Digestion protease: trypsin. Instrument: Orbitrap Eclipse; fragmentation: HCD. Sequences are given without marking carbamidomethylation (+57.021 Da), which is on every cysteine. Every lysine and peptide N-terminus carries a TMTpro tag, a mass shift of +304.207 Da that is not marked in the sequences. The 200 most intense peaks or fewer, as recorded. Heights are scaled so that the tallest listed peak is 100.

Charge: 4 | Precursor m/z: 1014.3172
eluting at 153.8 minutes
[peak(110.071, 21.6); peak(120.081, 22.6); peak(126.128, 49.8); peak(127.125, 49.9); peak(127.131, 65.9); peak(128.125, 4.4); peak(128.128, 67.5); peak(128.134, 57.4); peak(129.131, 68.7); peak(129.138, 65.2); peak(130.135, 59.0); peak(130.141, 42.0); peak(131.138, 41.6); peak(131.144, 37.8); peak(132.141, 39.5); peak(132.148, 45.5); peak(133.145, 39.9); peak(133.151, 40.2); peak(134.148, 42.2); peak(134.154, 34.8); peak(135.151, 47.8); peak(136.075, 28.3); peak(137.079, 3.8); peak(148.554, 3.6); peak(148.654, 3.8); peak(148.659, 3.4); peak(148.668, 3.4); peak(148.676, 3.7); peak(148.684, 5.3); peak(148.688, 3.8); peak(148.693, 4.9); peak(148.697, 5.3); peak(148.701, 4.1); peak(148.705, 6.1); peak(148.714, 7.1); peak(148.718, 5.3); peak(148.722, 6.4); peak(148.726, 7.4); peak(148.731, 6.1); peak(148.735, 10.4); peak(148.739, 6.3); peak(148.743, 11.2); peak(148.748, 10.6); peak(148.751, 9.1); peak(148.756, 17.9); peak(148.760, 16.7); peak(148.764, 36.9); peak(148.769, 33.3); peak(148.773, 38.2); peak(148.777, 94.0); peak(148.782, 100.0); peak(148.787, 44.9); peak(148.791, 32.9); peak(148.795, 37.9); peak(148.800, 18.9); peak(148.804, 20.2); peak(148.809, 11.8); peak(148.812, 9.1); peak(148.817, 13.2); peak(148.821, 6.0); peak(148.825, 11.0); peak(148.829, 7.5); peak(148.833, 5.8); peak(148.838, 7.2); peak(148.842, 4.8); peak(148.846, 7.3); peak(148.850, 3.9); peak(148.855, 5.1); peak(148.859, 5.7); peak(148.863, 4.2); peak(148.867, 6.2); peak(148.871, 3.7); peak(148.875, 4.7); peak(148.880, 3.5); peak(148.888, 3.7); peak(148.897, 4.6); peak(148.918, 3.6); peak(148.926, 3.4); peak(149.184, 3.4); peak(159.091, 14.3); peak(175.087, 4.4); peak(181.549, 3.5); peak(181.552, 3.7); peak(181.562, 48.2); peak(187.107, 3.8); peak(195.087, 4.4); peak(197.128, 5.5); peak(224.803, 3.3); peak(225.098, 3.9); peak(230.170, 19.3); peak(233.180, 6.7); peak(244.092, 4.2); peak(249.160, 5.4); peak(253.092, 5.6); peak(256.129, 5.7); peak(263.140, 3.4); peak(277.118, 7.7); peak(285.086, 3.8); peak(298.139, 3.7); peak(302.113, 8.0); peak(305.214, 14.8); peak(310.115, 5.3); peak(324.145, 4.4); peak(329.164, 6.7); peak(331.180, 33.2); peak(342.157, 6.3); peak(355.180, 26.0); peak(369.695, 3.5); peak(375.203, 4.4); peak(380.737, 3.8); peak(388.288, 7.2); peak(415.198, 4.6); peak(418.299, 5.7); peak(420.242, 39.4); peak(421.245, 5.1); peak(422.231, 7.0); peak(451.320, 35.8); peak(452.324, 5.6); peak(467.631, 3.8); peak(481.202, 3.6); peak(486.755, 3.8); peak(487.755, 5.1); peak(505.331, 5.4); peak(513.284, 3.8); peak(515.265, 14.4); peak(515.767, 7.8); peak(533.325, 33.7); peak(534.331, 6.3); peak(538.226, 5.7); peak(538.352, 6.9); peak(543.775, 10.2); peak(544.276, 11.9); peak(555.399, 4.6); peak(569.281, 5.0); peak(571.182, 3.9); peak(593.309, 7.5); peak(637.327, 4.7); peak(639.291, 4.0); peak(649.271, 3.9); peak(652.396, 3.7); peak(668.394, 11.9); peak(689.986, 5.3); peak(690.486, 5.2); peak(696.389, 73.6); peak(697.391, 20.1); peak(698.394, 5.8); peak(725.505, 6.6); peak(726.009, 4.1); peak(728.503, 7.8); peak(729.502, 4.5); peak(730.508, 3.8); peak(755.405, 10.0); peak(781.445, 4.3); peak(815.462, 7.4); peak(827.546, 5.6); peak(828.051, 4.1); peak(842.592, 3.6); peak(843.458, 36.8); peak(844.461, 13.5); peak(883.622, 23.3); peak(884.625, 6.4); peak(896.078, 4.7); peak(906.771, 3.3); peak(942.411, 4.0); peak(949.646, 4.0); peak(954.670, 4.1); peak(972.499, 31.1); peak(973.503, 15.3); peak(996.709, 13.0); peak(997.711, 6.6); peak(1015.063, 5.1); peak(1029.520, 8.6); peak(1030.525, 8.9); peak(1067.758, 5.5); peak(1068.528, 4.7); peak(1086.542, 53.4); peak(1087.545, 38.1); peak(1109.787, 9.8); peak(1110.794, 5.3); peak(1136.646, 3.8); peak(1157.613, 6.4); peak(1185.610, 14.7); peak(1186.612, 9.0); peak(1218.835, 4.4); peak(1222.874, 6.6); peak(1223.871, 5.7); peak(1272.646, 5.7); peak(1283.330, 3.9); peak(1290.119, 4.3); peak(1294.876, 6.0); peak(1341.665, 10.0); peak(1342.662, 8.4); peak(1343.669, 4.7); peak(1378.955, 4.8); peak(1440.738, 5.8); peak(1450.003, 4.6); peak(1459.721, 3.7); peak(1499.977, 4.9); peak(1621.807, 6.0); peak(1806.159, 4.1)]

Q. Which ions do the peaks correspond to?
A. 110.071 imm(H) | 120.081 imm(F) | 126.128 reporter ion | 127.125 reporter ion | 127.131 reporter ion | 128.125 reporter ion | 128.128 reporter ion | 128.134 reporter ion | 129.131 reporter ion | 129.138 reporter ion | 130.135 reporter ion | 130.141 reporter ion | 131.138 reporter ion | 131.144 reporter ion | 132.141 reporter ion | 132.148 reporter ion | 133.145 reporter ion | 133.151 reporter ion | 134.148 reporter ion | 134.154 reporter ion | 135.151 reporter ion | 136.075 imm(Y) | 137.079 imm(Y) M+1 | 159.091 imm(W) | 244.092 int EGG | 305.214 whole tag | 310.115 int DHG | 342.157 int HGF | 375.203 int FAGV | 415.198 int LWD | 420.242 b1 | 421.245 b1 M+1 | 451.320 y1 | 452.324 y1 M+1 | 481.202 int DLDH | 505.331 a2 | 533.325 b2 | 534.331 b2 M+1 | 555.399 y4^2+ | 668.394 a3 | 689.986 y7^2+ | 690.486 y7^2+ M+1 | 696.389 b3 | 697.391 b3 M+1 | 698.394 b3 M+2 | 725.505 y8^2+ | 726.009 y8^2+ M+1 | 815.462 a4 | 827.546 y10^2+ | 828.051 y10^2+ M+1 | 843.458 b4 | 844.461 b4 M+1 | 883.622 y2 | 884.625 y2 M+1 | 896.078 y11^2+ | 972.499 b5 | 973.503 b5 M+1 | 996.709 y3 | 997.711 y3 M+1 | 1029.520 b6 | 1030.525 b6 M+1 | 1068.528 b7-H2O | 1086.542 b7 | 1087.545 b7 M+1 | 1109.787 y4 | 1110.794 y4 M+1 | 1157.613 a8 | 1185.610 b8 | 1186.612 b8 M+1 | 1222.874 y5 | 1223.871 y5 M+1 | 1272.646 b9 | 1341.665 b10-H2O | 1342.662 b10-H2O M+1 | 1343.669 b10-H2O M+2 | 1378.955 y7 | 1440.738 b11-H2O | 1450.003 y8 | 1621.807 b12

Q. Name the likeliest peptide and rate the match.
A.
1. DLYFEGGVSSVYLWDLDHGFAGVILIKK - confident

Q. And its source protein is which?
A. F-actin-capping protein subunit beta (CAPZB, P47756), residues 109 to 136.

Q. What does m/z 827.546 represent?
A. The signal at m/z 827.546 is annotated y10^2+: the last 10 residues (GFAGVILIKK), charge 2+.

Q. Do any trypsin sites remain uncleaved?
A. The count is 1, after K27.

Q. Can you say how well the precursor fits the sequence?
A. Calc. m/z 1014.3182, error -1.0 ppm.